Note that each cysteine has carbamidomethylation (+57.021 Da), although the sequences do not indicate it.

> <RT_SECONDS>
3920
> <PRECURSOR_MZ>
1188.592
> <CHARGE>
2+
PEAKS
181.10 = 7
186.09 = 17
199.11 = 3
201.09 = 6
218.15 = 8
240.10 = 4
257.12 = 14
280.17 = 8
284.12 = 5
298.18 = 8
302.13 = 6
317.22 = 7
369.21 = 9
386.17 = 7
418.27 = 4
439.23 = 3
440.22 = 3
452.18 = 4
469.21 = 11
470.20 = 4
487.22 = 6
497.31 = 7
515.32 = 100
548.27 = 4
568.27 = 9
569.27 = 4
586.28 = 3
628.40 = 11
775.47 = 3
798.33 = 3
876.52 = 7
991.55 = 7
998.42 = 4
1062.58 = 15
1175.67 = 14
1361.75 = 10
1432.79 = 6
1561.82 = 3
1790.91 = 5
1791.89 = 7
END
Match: NAAETVNDEAWLADTFIPTVAK
Match probability: 99%
Also possible: none
Formula: C106H162N26O36
Matched intensity: 92%
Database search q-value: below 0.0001
Measured neutral mass: 2375.169 Da
Peak labels: 181.10 int PT-H2O; 186.09 b2; 199.11 int PT; 201.09 int AE; 218.15 y2; 240.10 b3-NH3; 257.12 b3; 280.17 int PTV-H2O; 284.12 int AET-H2O; 298.18 int PTV; 302.13 int AET; 317.22 y3; 369.21 int PTVA; 386.17 b4; 418.27 y4; 469.21 b5-H2O; 487.22 b5; 497.31 y5-H2O; 515.32 y5; 568.27 b6-H2O; 586.28 b6; 628.40 y6; 775.47 y7; 798.33 b8-NH3; 876.52 y8; 991.55 y9; 998.42 b10-NH3; 1062.58 y10; 1175.67 y11; 1361.75 y12; 1432.79 y13; 1561.82 y14; 1790.91 y16

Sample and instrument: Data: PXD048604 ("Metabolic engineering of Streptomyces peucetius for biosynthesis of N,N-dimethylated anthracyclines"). organism=Streptomyces peucetius subsp. caesius. The protein sample was treated with trypsin for digestion. MS instrument: Q Exactive HF | fragmentation: HCD.